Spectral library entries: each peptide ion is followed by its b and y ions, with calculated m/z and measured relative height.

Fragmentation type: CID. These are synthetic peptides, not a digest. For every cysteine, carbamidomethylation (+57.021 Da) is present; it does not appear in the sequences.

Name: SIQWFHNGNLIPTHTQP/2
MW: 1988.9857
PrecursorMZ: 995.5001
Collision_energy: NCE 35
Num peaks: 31
453.756 1 y8++
482.236 2 y4+
510.777 2 y9++
515.261 1 b4+
539.288 1 y10++
583.283 1 y5+
662.330 7 b5+
664.839 5 y12++
680.336 70 y6+
704.362 9 b12++
738.373 4 y13++
793.420 15 y7+
799.389 7 b6+
823.415 9 b14++
831.413 7 y14++
873.939 13 b15++
895.442 13 y15++
906.504 8 y8+
913.432 12 b7+
937.968 100 b16++
951.984 17 y16++
970.453 9 b8+
1077.569 6 y10+
1084.496 6 b9+
1191.612 5 y11+
1197.580 14 b10+
1310.664 97 b11+
1328.671 7 y12+
1407.717 2 b12+
1475.739 3 y13+
1746.871 1 b15+

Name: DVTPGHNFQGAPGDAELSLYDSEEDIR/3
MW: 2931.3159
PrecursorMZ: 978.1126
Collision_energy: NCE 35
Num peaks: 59
288.203 4 y2+
316.150 2 b3+
403.230 3 y3+
470.225 4 b5+
513.722 4 y8++
532.273 7 y4+
562.760 2 b11++
570.264 3 y9++
611.286 2 b12++
613.780 2 y10++
639.797 5 b13++
661.315 9 y5+
670.322 6 y11++
697.310 2 b14++
721.326 5 b7+
732.829 5 b15++
734.844 6 y12++
748.347 24 y6+
797.350 9 b16++
827.876 3 y14++
853.892 30 b17++
856.386 5 y15++
863.374 44 y7+
868.395 3 b8+
897.408 17 b18++
904.913 90 y16++
940.431 11 y17++
953.950 46 b19++
968.942 44 y18++
996.453 8 b9+
1026.438 100 y8+
1032.971 2 y19++
1035.482 38 b20++
1053.475 4 b10+
1092.995 7 b21++
1106.506 3 y20++
1124.512 61 b11+
1136.511 9 b22++
1139.521 20 y9+
1201.033 7 b23++
1221.565 3 b12+
1226.554 36 y10+
1232.057 3 y22++
1260.567 2 y23++
1265.554 11 b24++
1278.586 5 b13+
1309.094 16 y24++
1323.067 12 b25++
1339.638 11 y11+
1359.618 4 y25++
1379.609 20 b26++
1393.613 3 b14+
1409.152 2 y26++
1464.650 3 b15+
1468.680 6 y12+
1593.693 3 b16+
1706.777 1 b17+
1711.766 3 y15+
1808.818 3 y16+

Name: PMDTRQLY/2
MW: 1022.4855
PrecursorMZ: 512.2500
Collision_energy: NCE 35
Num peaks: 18
182.081 75 y1+
229.101 12 b2+
295.165 8 y2+
301.142 4 b5++
344.127 14 b3+
365.171 21 b6++
398.203 7 y6++
421.713 100 b7++
423.224 5 y3+
445.175 2 b4+
463.724 2 y7++
579.325 5 y4+
601.276 7 b5+
680.373 20 y5+
729.335 14 b6+
795.400 69 y6+
842.419 54 b7+
926.440 17 y7+

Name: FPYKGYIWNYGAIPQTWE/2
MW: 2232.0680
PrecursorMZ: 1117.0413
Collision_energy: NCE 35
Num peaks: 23
435.187 2 y3+
660.299 55 y5+
695.335 1 b11++
756.372 3 b6+
773.383 6 y6+
844.420 1 y7+
869.456 12 b7+
899.951 1 b15++
901.441 3 y8+
913.449 1 y15++
950.475 5 b16++
994.981 2 y16++
1043.515 8 b17++
1055.535 13 b8+
1064.505 7 y9+
1169.578 4 b9+
1178.548 3 y10+
1332.641 9 b10+
1364.627 6 y11+
1389.663 3 b11+
1460.700 9 b12+
1573.784 100 b13+
1798.895 3 b15+

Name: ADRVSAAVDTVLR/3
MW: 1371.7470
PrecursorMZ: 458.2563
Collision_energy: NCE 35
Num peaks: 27
175.119 5 y1+
187.071 2 b2+
244.663 2 y4++
288.203 100 y2+
300.659 3 b6++
302.177 8 y5++
336.177 27 b7++
343.172 34 b3+
351.711 18 y6++
385.711 84 b8++
387.271 28 y3+
422.748 10 y8++
442.241 7 b4+
443.225 47 b9++
488.319 23 y4+
493.749 19 b10++
515.798 1 y10++
529.273 5 b5+
543.283 11 b11++
593.849 2 y11++
600.310 16 b6+
603.346 63 y5+
651.362 1 y12++
671.347 41 b7+
702.414 8 y6+
770.416 8 b8+
773.452 1 y7+

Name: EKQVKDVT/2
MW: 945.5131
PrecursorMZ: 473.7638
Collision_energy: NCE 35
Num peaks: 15
219.134 23 y2+
258.145 15 b2+
334.161 6 y3+
345.195 6 y6++
364.701 9 b6++
386.203 26 b3+
409.243 64 y7++
414.235 100 b7++
462.256 60 y4+
485.272 17 b4+
561.324 47 y5+
613.367 21 b5+
689.383 81 y6+
728.394 19 b6+
827.462 32 b7+